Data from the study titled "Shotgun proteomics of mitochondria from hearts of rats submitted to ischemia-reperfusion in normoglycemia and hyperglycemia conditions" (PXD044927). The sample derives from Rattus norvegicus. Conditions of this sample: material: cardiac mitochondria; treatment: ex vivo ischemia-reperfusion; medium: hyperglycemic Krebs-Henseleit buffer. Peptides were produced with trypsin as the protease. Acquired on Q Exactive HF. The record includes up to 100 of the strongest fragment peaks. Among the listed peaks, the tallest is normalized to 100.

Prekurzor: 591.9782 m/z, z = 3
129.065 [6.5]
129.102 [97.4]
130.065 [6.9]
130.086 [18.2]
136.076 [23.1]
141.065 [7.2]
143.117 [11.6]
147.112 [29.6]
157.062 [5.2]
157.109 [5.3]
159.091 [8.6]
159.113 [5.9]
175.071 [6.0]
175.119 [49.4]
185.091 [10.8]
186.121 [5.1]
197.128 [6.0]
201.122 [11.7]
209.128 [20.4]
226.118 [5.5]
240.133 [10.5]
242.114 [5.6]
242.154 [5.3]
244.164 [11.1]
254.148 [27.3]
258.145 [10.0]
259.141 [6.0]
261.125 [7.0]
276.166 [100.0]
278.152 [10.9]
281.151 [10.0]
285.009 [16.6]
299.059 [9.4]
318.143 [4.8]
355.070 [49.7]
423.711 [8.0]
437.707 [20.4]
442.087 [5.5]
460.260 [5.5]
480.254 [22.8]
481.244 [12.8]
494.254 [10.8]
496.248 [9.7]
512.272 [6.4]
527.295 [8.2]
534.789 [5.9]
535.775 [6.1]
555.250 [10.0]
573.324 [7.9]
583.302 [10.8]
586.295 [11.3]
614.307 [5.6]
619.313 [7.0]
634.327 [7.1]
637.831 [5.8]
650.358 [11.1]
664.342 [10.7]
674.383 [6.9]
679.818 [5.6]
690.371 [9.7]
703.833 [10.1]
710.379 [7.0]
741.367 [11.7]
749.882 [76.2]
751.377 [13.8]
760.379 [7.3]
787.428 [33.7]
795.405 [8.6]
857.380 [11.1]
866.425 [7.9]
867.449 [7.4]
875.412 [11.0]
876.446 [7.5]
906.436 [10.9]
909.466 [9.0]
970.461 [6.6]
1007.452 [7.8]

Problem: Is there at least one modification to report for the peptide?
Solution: Nope.

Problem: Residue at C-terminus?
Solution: Arginine (R)

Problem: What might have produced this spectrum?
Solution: RRSESSGNLPSIVDTR
Probability correct: 0.99
Other possibilities: none close

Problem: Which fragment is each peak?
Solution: 175.119 (y1); 276.166 (y2); 690.371 (y6); 787.428 (y7); 157.109 (b2²⁺); 760.379 (b7); 437.707 (b8²⁺); 494.254 (b9²⁺); 586.295 (b11²⁺); 749.882 (b14²⁺); 259.141 (y2-NH3); 527.295 (y10-H2O²⁺); 857.380 (b8-NH3); 970.461 (b9-NH3); 634.327 (b12-NH3²⁺); 741.367 (b14-NH3²⁺); 512.272 (int(PSIVD))

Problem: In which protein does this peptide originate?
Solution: A-kinase anchor protein 1, mitochondrial (Akap1, O88884), residues 99 to 114.